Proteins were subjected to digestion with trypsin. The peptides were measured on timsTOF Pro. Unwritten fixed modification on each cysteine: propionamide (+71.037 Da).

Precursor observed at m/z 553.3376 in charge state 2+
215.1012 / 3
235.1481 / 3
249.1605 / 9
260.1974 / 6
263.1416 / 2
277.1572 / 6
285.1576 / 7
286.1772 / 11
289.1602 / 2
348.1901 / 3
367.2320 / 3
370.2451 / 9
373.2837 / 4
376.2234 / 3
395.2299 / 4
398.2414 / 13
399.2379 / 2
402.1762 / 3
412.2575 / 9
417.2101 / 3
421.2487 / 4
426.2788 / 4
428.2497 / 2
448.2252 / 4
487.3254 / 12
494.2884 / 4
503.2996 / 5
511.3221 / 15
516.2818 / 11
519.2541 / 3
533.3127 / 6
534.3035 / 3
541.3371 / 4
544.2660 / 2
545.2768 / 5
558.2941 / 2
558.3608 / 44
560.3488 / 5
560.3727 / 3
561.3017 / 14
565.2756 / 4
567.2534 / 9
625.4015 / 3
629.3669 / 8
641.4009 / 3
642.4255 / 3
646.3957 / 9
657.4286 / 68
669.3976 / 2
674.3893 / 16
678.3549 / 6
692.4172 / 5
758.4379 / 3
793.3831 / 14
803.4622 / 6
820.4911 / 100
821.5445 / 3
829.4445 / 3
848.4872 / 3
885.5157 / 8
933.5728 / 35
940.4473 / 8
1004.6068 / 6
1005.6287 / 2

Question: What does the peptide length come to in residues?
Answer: It contains 10 residues.

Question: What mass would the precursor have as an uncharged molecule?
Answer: Take the m/z, subtract 1.00728, multiply what remains by 2, and you get 1104.661 Da.

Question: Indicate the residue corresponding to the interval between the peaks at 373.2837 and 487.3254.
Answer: The match is asparagine (N): gap 114.0417, residue mass 114.0429.

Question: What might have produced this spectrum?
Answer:
1. TALYVANLIK [0.99]

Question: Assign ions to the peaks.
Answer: 820.4911 y7 | 657.4286 y6 | 558.3608 y5 | 933.5728 y8 | 398.2414 int. VANL | 487.3254 y4 | 286.1772 b3 | 412.2575 int. ANLI | 249.1605 int. LY-CO | 285.1576 int. VAN | 260.1974 y2 | 277.1572 int. LY | 1004.6068 y9 | 803.4622 y7-NH3 | 541.3371 y5-NH3 | 373.2837 y3 | 494.2884 y9-NH3^2+ | 376.2234 int. LYV | 348.1901 int. ALY | 829.4445 b8-NH3